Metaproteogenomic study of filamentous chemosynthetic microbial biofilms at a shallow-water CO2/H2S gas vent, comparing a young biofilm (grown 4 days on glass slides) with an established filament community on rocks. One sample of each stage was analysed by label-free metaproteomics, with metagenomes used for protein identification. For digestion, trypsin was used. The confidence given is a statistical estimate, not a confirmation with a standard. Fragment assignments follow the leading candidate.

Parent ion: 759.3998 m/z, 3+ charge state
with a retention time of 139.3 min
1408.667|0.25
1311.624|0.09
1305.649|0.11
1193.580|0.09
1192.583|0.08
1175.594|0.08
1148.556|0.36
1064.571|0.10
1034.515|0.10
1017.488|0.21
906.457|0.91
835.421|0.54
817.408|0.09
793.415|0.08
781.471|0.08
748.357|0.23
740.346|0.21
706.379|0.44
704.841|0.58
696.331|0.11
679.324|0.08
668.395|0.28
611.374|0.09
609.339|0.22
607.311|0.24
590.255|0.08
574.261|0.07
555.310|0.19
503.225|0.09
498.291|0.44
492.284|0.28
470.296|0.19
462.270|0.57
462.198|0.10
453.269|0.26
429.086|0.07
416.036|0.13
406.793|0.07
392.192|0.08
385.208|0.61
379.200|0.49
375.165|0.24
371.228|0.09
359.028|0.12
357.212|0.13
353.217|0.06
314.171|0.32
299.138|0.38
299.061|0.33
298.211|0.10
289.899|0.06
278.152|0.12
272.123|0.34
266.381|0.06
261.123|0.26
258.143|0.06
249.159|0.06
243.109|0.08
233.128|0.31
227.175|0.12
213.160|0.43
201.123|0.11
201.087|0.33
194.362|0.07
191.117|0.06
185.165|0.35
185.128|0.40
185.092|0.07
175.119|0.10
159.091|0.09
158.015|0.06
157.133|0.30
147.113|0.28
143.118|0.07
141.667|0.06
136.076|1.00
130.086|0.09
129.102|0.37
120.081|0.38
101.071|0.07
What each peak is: 147.113: y1 +K | 278.152: y2 +M | 379.200: y3 +T | 492.284: y4 +I | 607.311: y5 +D | 706.379: y6 +V | 835.421: y7 +E | 906.457: y8 +A | 1034.515: y9 +Q | 1148.556: y10 +N | 1311.624: y11 +Y | 1408.667: y12 +P | 704.841: y12++ | 748.357: y13++ +S | 314.171: b3 +VAE(me) | 385.208: b4 +A | 498.291: b5 +L | 611.374: b6 +L | 668.395: b7 +G | 129.102: y1-H2O | 130.086: y1-NH3 | 261.123: y2-NH3 | 817.408: y7-H2O | 1017.488: y9-NH3 | 696.331: y12-NH3++ | 143.118: a2 | 357.212: a4 | 470.296: a5 | 157.133: internal AL-CO | 185.092: internal SP | 185.128: internal AL | 201.087: internal AE | 201.123: internal LS | 227.175: internal LL | 243.109: internal NQ | 258.143: internal GLS | 298.211: internal ALL | 371.228: internal LGLS | 375.165: internal PYN | 462.198: internal SPYN | 503.225: internal PYNQ | 574.261: internal PYNQA | 101.071: imm Q | 136.076: imm Y
Top hit: VAE(me)ALLGLSPYNQAEVDITMK (doubtful, 30%)
Observed mass: 2275.178 Da